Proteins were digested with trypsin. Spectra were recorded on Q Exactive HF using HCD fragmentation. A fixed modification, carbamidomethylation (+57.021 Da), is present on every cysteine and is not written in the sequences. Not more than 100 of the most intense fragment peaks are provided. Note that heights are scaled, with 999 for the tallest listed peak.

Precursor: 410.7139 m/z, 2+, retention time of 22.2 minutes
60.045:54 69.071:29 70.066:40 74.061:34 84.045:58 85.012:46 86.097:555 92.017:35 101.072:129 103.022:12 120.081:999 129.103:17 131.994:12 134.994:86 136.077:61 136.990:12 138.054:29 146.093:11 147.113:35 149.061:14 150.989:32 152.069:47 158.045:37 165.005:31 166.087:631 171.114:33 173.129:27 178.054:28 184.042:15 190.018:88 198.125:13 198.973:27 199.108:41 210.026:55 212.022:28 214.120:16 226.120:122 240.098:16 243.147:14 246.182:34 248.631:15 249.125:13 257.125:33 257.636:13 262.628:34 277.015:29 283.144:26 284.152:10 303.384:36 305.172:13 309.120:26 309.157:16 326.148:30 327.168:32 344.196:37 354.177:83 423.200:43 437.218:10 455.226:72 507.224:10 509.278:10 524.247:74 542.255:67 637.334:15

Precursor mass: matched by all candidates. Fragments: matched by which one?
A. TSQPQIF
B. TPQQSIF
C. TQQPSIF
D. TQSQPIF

Candidate B. The b and y ions that match come to 2 for A, 5 for B, 3 for C and 2 for D.

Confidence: 0.90
Ion assignments: [(60.045, "imm S"), (70.066, "imm P"), (74.061, "a1"), (84.045, "imm Q-NH3"), (86.097, "imm L/I"), (101.072, "imm Q"), (120.081, "imm F"), (166.087, "y1"), (171.114, "a2"), (198.125, "internal PQ-CO"), (199.108, "b2"), (226.120, "internal PQ"), (257.125, "internal QQ"), (309.157, "b3-H2O"), (327.168, "b3"), (354.177, "internal PQQ"), (437.218, "b4-H2O"), (455.226, "b4"), (524.247, "b5-H2O"), (542.255, "b5"), (637.334, "b6-H2O")]